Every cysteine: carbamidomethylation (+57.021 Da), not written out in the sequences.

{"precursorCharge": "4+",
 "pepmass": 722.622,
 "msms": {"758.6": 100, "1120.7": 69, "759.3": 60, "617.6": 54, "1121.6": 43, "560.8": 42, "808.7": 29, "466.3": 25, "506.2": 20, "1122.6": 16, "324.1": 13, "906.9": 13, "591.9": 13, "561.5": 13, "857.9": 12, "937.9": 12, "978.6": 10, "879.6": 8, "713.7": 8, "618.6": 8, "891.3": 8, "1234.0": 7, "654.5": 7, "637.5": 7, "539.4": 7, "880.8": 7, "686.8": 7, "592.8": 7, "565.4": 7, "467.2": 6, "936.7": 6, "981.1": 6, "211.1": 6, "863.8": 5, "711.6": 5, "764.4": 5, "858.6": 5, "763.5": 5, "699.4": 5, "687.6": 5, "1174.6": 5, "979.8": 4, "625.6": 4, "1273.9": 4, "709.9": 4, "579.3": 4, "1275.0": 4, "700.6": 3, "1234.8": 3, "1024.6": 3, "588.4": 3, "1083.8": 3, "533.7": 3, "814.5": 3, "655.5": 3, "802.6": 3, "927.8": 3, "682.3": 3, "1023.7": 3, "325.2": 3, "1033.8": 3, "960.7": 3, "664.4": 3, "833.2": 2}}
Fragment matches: none made
Peptide matches: no peptide assigned
Precursor neutral mass: 2886.459 Da

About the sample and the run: Species of origin: Mus musculus. Spectra from LTQ Orbitrap Elite. MS2 resolution: low (0.5 m/z tolerance).